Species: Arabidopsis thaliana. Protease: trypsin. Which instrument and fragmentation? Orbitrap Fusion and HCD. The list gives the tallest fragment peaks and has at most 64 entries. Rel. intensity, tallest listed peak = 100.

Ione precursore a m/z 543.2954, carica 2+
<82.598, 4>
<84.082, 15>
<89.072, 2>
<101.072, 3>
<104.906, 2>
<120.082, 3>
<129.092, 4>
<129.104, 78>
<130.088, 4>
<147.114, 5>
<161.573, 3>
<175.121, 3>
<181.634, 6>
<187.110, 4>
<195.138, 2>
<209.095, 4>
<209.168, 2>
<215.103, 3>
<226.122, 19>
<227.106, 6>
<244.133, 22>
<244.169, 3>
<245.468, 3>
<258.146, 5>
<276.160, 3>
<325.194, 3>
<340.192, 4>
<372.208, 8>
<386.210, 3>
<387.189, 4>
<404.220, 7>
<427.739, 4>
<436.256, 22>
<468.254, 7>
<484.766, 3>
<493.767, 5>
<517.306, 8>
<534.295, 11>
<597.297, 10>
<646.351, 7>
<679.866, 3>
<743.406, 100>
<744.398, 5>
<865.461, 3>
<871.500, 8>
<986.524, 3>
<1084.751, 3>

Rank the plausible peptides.
VDKPEIQEK
How sure: high

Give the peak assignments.
mz,ion
147.114,y1 +K
276.160,y2 +E
404.220,y3 +Q
517.306,y4 +I
646.351,y5 +E
743.406,y6 +P
372.208,y6^2
871.500,y7 +K
436.256,y7^2
986.524,y8 +D
493.767,y8^2
215.103,b2 +VD
129.104,y1-H2O
130.088,y1-NH3
258.146,y2-H2O
386.210,y3-H2O
387.189,y3-NH3
427.739,y7-NH3^2
484.766,y8-H2O^2
325.194,b3-H2O
187.110,a2
534.295,precursor-H2O^2
209.095,int. PE-H2O
227.106,int. PE
244.133,int. DK
340.192,int. PEI
468.254,int. PEIQ
597.297,int. PEIQE
84.082,Imm-K-NH3
101.072,Imm-Q